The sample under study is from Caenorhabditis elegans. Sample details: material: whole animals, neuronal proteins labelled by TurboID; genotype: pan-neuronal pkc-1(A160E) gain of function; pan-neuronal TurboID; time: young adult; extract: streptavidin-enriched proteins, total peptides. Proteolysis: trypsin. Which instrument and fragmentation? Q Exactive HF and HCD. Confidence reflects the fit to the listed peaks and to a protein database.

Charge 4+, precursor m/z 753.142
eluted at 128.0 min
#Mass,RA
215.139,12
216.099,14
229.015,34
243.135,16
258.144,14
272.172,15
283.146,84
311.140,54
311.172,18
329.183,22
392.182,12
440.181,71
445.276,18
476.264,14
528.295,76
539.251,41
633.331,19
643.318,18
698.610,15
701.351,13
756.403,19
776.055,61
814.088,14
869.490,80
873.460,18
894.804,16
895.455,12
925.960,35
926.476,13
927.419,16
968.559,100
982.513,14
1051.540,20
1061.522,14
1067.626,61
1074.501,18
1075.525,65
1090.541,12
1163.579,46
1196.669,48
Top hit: LSQLEIPQHILDDLEPIKHDDDAVQK
Confidence: highly likely, 90%
Elemental formula: C132H213N35O45
Bonds covered: 7 of 25
Protein match: Probable methylenetetrahydrofolate reductase (NADPH) (mthf-1, Q17693)
Position in protein: 284-309
Order not shown by the fragments: L1-Q3, L4-I6, P7-H9, L11-E15, P16-K18, H19-D22, A23-K26
Peak assignments:
- 776.055: y20+++
- 1163.579: y20++
- 925.960: y16++
- 329.183: b3
- 633.331: y11++
- 311.172: b3-H2O
- 445.276: y4
- 927.419: y8
- 258.144: y2-NH3
- 982.513: y17++
- 476.264: int(IPQH)
Likely also present: FYEVVLIDPFHK (2+, m/z 753.90): b2 311.140, b3 440.181, y4 528.295, b4 539.251, y5 643.318, y6 756.403, y7 869.490, y8 968.559, y9 1067.626, y10 1196.669